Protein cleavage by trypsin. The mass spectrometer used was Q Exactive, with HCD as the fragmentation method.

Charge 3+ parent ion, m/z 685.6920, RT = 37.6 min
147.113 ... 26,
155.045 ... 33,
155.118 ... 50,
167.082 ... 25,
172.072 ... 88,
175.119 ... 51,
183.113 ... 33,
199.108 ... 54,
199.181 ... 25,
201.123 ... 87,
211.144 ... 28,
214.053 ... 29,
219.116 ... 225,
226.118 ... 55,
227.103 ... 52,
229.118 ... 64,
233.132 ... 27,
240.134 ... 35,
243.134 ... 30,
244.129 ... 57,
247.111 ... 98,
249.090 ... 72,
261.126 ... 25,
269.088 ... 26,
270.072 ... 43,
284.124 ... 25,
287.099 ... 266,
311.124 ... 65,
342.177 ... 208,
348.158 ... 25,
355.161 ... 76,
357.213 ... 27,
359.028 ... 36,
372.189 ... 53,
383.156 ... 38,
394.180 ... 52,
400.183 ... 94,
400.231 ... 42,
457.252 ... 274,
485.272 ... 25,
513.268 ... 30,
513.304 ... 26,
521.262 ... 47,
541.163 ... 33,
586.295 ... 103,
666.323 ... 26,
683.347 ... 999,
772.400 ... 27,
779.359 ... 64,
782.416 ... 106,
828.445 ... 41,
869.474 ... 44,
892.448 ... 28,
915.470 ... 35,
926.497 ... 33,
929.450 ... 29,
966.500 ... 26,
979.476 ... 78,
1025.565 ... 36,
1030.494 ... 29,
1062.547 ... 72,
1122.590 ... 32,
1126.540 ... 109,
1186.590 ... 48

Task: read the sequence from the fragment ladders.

A precursor at m/z 685.6920 with charge 3+ means a neutral mass of 2054.054 Da.

y ladder, read from the C-terminal end, beginning with water plus a proton (19.018):
y1 175.119: +156.101 = R
y 400.231: +225.112 = maybe P + Q; order not shown
y 457.252: +57.021 = G
y 586.295: +129.043 = E
y 683.347: +97.052 = P
y 782.416: +99.069 = V
y 929.450: +147.034 = M(+15.99)
y 1030.494: +101.044 = T
y 1186.590: +156.096 = maybe R, or G + V; order not shown
Gap between the last y ion and the whole peptide (MH+): 868.47 = residues not identified by this step

b ions read from the N-terminal end; the starting point is a proton (1.007):
b2 172.072: +171.065 = maybe G + N; order not shown
b3 287.099: +115.027 = D
b4 400.183: +113.084 = L/I
b5 513.268: +113.085 = L/I
b 869.474: +356.206 = residues not identified by this step
b 926.497: +57.023 = G
b 1025.565: +99.068 = V

Reading, N- to C-terminus: [gap 171.065]DLL[gap 356.206]GVTM[Oxidation]VPEG[gap 225.112]R (unresolved stretches are given as masses). Each L may be isoleucine.

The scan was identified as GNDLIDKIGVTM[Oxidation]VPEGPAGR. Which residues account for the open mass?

GN accounts for the 171.065 gap (calc. 171.064).
DKI accounts for the 356.206 gap (calc. 356.206).
PAG accounts for the 225.112 gap (calc. 225.111).
Whole peptide: calculated 2054.047 Da, measured 2054.054.

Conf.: firm, 99%
Peak annotations: 175.12 -> y1, 400.23 -> y4, 457.25 -> y5, 586.30 -> y6, 683.35 -> y7, 342.18 -> y7(2+), 782.42 -> y8, 929.45 -> y9, 1030.49 -> y10, 1186.59 -> y12, 828.45 -> y16(2+), 172.07 -> b2, 287.10 -> b3, 400.18 -> b4, 513.27 -> b5, 869.47 -> b8, 926.50 -> b9, 1025.57 -> b10, 666.32 -> y7-17, 966.50 -> y10-64, 1122.59 -> y12-64, 155.05 -> b2-17, 269.09 -> b3-18, 270.07 -> b3-17, 383.16 -> b4-17, 372.19 -> a4, 485.27 -> a5, 183.11 -> int VT-18, 199.11 -> int PE-28, 201.12 -> int VT, 219.12 -> int M[Oxidation]V-28, 226.12 -> int GPA, 227.10 -> int PE, 229.12 -> int DL, 244.13 -> int DK, 247.11 -> int M[Oxidation]V, 249.09 -> int TM[Oxidation], 284.12 -> int PEG, 348.16 -> int VTM[Oxidation], 355.16 -> int EGPA, 357.21 -> int IDK